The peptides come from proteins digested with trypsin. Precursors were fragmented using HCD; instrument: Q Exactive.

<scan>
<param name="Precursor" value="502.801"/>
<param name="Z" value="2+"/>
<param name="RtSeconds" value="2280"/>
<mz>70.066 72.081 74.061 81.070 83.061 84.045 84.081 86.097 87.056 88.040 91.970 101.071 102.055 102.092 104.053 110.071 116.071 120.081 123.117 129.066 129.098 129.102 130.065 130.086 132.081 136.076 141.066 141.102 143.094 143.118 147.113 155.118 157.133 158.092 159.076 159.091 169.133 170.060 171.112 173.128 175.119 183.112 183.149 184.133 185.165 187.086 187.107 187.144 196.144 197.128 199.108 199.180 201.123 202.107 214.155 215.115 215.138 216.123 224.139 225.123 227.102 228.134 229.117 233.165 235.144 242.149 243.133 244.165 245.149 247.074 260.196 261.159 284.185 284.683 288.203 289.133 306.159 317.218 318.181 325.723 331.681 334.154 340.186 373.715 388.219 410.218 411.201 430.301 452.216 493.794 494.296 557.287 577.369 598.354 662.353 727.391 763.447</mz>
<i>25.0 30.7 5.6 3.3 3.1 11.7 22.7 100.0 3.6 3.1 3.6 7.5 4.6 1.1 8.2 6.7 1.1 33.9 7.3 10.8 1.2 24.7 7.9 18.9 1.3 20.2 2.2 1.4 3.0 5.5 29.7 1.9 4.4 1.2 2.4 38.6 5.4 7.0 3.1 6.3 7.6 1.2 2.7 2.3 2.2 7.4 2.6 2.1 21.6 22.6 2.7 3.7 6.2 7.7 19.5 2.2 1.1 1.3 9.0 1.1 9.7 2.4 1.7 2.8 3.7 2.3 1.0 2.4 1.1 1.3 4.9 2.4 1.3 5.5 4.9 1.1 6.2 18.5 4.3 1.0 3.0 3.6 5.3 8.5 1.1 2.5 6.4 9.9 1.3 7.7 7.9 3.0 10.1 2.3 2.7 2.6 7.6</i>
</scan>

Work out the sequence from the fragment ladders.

The neutral mass is 1003.587 Da for the 2+ precursor at m/z 502.801.

y ladder from the C-terminus, baseline water + proton = 19.018:
y1 147.113: +128.095 = K
y2 260.196: +113.083 = L/I
y3 317.218: +57.022 = G
y4 430.301: +113.083 = L/I
y5 577.369: +147.068 = F
y6 763.447: +186.078 = W
From: last y ion; to: whole peptide (MH+); difference: 241.15 = a gap (could be L/I + Q, in either order)

Sequence with mass gaps: (241.15 Da)WFLGLK. Leu and Ile weigh the same, so both are written L.

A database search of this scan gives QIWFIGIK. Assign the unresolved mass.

- QI: calculated 241.143, observed 241.15
Calculated mass 1003.585 Da; observed 1003.587 Da.

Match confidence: confident
Ions assigned:
  147.113 y1
  260.196 y2
  317.218 y3
  430.301 y4
  577.369 y5
  763.447 y6
  242.149 b2
  129.102 y1-H2O
  130.086 y1-NH3
  373.715 y6-NH3^2
  224.139 b2-H2O
  225.123 b2-NH3
  410.218 b3-H2O
  411.201 b3-NH3
  557.287 b4-H2O
  727.391 b6-H2O
  101.071 a1
  214.155 a2
  493.794 precursor-H2O^2
  143.118 internal IG-CO
  171.112 internal IG
  233.165 internal FI-CO
  261.159 internal FI
  306.159 internal WF-CO
  318.181 internal FIG
  334.154 internal WF
  84.045 immonium Q-NH3
  84.081 immonium K-NH3
  86.097 immonium L/I
  120.081 immonium F
  159.091 immonium W
  494.296 precursor-H2O^2 isotope